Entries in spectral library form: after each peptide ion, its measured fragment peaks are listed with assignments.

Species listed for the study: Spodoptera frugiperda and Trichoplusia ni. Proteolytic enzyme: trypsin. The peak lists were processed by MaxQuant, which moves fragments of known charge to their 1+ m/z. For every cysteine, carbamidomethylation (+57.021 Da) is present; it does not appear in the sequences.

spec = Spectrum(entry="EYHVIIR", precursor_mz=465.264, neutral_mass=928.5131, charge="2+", mz=[110.07, 120.08, 129.10, 136.08, 147.11, 158.09, 175.12, 176.11, 177.10, 199.11, 209.14, 221.13, 227.10, 237.13, 246.13, 247.11, 249.12, 265.12, 266.16, 271.18, 284.17, 288.20, 301.13, 384.17, 401.29, 412.16, 430.17, 454.28, 500.36, 506.27, 511.23, 534.27, 552.28, 554.30, 565.31, 583.32, 637.41, 662.36, 680.37, 911.51], ab=[8813, 2457, 818, 1827, 583, 664, 4196, 609, 527, 839, 1732, 9999, 933, 1493, 522, 1241, 626, 2292, 661, 1085, 843, 1330, 807, 1183, 5551, 2712, 1317, 1521, 7807, 1192, 566, 1286, 870, 599, 576, 871, 9882, 1394, 7133, 976], label=["H immonium", "", "", "Y immonium", "", "y1-NH3", "y1", "", "", "", "int. HV-CO", "", "", "int. HV", "", "", "", "a2", "", "y2-NH3", "", "y2", "int. YH", "", "y3", "b3-H2O", "b3", "", "y4", "", "b4-H2O", "", "", "", "", "", "y5", "", "", ""])
Conf.: confident

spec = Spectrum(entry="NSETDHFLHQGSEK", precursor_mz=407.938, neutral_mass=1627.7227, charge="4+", mz=[110.07, 120.08, 129.07, 129.10, 130.09, 136.08, 141.10, 147.11, 158.09, 171.08, 175.12, 183.11, 189.09, 199.07, 217.08, 251.15, 254.16, 266.12, 346.18, 399.85, 400.20, 420.21, 459.27, 499.32, 513.35, 531.24, 531.75, 537.32, 548.27, 585.26, 600.38, 645.24, 685.33, 832.28, 862.49, 945.49, 1082.54, 1280.59, 1298.61, 1409.65], ab=[9999, 2793, 674, 5229, 3928, 1448, 848, 3838, 685, 843, 2447, 639, 1703, 1454, 1289, 698, 691, 845, 3227, 643, 801, 1354, 3142, 669, 1252, 1269, 1349, 681, 773, 2295, 1560, 807, 1860, 1626, 682, 1059, 1672, 627, 1066, 1135], label=["H immonium", "F immonium", "", "y1-H2O", "y1-NH3", "", "", "y1", "", "", "", "", "int. SE-CO", "int. SE-H2O", "int. SE", "int. LH", "", "y5-NH3^2+", "", "y10^3+", "", "y4", "", "", "", "y5-NH3", "", "", "y5", "", "", "", "y6", "", "", "y8", "y9", "y11-H2O", "y11", "y12-H2O"])
Conf.: confident

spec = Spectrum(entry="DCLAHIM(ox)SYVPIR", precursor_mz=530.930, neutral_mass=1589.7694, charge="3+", mz=[110.07, 120.08, 129.10, 133.06, 136.08, 147.11, 159.08, 173.13, 175.12, 183.15, 187.14, 192.08, 193.13, 199.18, 209.10, 211.14, 215.14, 217.10, 223.16, 227.18, 248.07, 251.15, 259.04, 276.06, 288.20, 322.19, 329.23, 368.23, 385.26, 400.17, 484.32, 597.24, 647.39, 734.42, 817.46, 881.45, 930.54, 994.54, 1067.60, 1131.60], ab=[7070, 5546, 2400, 9999, 5317, 1384, 2016, 1936, 5571, 1620, 1310, 1039, 1189, 906, 4001, 946, 3283, 2697, 2087, 1061, 1391, 1770, 1053, 3474, 1116, 5322, 1661, 2617, 9647, 2184, 2954, 1112, 1416, 4309, 6332, 2264, 4516, 1836, 1345, 2175], label=["H immonium", "", "", "", "Y immonium", "", "", "", "y1", "int. PI-CO", "", "", "y3^2+", "", "int. AH", "int. PI", "", "", "int. HI-CO", "", "a2", "int. HI", "", "b2", "y2", "int. LAH", "", "y3-NH3", "y3", "", "y4", "b5", "y5", "y6", "y7-CH4SO", "y7", "y8-CH4SO", "y8", "y9-CH4SO", "y9"])
Conf.: confident

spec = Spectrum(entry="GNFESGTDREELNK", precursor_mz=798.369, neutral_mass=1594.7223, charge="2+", mz=[120.08, 127.05, 129.10, 130.09, 147.11, 155.05, 172.07, 209.09, 226.12, 244.13, 249.12, 261.16, 274.12, 277.12, 291.15, 302.11, 319.14, 374.24, 403.16, 712.83, 788.43, 789.86, 888.40, 1003.44, 1004.48, 1020.46, 1061.52, 1131.52, 1148.55, 1194.50, 1222.50, 1259.59, 1260.58, 1277.60, 1307.59, 1335.58, 1449.63, 1450.62, 1549.64, 1595.72], ab=[9999, 1858, 7480, 2654, 3977, 1843, 9340, 1099, 2614, 1747, 1492, 5112, 3733, 2469, 750, 976, 3857, 1517, 958, 947, 1466, 969, 721, 920, 731, 1197, 3308, 2844, 9721, 1583, 4292, 831, 929, 4177, 1622, 1905, 965, 2051, 1059, 3862], label=["F immonium", "", "y1-H2O", "y1-NH3", "y1", "b2-NH3", "b2", "", "", "y2-NH3", "int. FE-CO", "y2", "", "int. FE", "a3", "b3-NH3", "b3", "y3", "", "y12^2+", "y6", "p-NH3^2+", "", "", "", "", "y9", "y10-NH3", "y10", "a11", "b11", "y11-H2O", "y11-NH3", "y11", "a12", "b12", "b13", "", "", "p"])
Conf.: confident